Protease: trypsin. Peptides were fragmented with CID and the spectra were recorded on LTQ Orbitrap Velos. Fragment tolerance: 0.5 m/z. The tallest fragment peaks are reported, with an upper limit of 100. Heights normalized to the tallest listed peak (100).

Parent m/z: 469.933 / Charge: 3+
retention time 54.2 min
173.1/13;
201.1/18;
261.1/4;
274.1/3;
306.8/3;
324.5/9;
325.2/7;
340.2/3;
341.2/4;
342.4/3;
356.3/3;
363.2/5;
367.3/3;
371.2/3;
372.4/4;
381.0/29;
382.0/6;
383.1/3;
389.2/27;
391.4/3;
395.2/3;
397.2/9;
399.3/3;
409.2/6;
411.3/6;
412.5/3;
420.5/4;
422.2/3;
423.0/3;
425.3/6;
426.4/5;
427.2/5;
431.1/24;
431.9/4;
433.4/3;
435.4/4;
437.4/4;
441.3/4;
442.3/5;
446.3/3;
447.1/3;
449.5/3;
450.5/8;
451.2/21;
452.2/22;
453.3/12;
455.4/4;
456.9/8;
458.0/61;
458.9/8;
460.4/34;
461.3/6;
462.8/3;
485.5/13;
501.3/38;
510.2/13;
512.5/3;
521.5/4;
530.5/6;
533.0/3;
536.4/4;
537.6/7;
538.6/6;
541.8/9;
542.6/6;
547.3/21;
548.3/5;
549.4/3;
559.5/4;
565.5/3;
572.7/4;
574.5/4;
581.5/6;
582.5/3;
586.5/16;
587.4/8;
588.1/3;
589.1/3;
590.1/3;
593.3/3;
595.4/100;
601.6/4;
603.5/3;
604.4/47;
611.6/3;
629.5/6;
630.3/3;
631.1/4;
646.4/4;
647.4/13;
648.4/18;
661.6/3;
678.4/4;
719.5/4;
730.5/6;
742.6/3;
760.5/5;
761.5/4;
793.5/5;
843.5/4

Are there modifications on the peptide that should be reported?
No.

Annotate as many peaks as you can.
261.1: y2+ +NK
389.2: y4+ +GA
460.4: y5+ +A
547.3: y6+ +S
648.4: y7+ +T
604.4: y12++
201.1: b2+ +TV
647.4: b6+
760.5: b7+ +L
381.0: b7++
510.2: b10++ +TSA
595.4: y12-H2O++
501.3: b10-H2O++
173.1: a2+
324.5: y7++ or b6++
461.3: y5+ isotope

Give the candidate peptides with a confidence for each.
{"TVFTVVLTSAGANK": 0.99}